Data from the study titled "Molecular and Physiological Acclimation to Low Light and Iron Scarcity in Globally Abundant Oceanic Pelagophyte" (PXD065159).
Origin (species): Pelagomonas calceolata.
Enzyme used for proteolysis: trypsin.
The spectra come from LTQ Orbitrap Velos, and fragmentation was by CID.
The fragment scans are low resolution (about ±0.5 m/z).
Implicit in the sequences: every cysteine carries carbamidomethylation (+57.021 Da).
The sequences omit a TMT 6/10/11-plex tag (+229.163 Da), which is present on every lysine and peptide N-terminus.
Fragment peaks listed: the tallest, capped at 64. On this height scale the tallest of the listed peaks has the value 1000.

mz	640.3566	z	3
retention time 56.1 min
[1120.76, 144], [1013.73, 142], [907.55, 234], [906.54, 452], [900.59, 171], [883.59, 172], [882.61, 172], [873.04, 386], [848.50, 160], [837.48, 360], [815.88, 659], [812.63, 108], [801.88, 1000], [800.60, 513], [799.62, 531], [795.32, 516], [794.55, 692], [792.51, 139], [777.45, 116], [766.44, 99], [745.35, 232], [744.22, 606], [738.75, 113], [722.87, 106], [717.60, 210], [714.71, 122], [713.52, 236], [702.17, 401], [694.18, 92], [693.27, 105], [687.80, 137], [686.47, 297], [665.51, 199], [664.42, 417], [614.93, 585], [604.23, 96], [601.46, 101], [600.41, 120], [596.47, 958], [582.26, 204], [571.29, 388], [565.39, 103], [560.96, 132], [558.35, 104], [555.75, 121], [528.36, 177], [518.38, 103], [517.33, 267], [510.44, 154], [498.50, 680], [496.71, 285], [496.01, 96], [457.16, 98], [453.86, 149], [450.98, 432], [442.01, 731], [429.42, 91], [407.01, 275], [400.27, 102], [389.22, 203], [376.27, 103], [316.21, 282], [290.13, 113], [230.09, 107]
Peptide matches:
1) AQVTGITINQFQVDR, 99%
Molecular formula: C81[13C]4H140N23[15N]O26; Error: +0.2 ppm; Intensity explained: 44%; Source protein: Methyltransferase (PCAL00307_LOCUS16818, A0A7S4A241); Position in protein: 152-166; Organism: Pelagomonas calceolata; Neutral mass: 1918.048 Da; Order not fixed by the main ion series: A1-Q2, T4-G5
Ions assigned:
[1120.76, 144] y9, [1013.73, 142] b8, [907.55, 234] y7 isotope, [906.54, 452] y7, [900.59, 171] b7, [883.59, 172] ?, [882.61, 172] b7-H2O, [873.04, 386] b14++, [848.50, 160] ?, [837.48, 360] ?, [815.88, 659] b13++, [812.63, 108] ?, [801.88, 1000] ?, [800.60, 513] ?, [799.62, 531] b6, [795.32, 516] ?, [794.55, 692] ?, [792.51, 139] y6, [777.45, 116] ?, [766.44, 99] ?, [745.35, 232] ?, [744.22, 606] ?, [738.75, 113] ?, [722.87, 106] ?, [717.60, 210] ?, [714.71, 122] ?, [713.52, 236] ?, [702.17, 401] b11++, [694.18, 92] ?, [693.27, 105] ?, [687.80, 137] ?, [686.47, 297] b5, [665.51, 199] y5 isotope, [664.42, 417] y5, [614.93, 585] ?, [604.23, 96] ?, [601.46, 101] ?, [600.41, 120] ?, [596.47, 958] ?, [582.26, 204] ?, [571.29, 388] ?, [565.39, 103] ?, [560.96, 132] y9++, [558.35, 104] ?, [555.75, 121] ?, [528.36, 177] b3, [518.38, 103] y4 isotope, [517.33, 267] y4, [510.44, 154] y8++ or b3-H2O, [498.50, 680] b8-H2O++, [496.71, 285] ?, [496.01, 96] ?, [457.16, 98] ?, [453.86, 149] y7++, [450.98, 432] b7++, [442.01, 731] b7-H2O++, [429.42, 91] b2, [407.01, 275] ?, [400.27, 102] ?, [389.22, 203] y3, [376.27, 103] ?, [316.21, 282] ?, [290.13, 113] y2, [230.09, 107] ?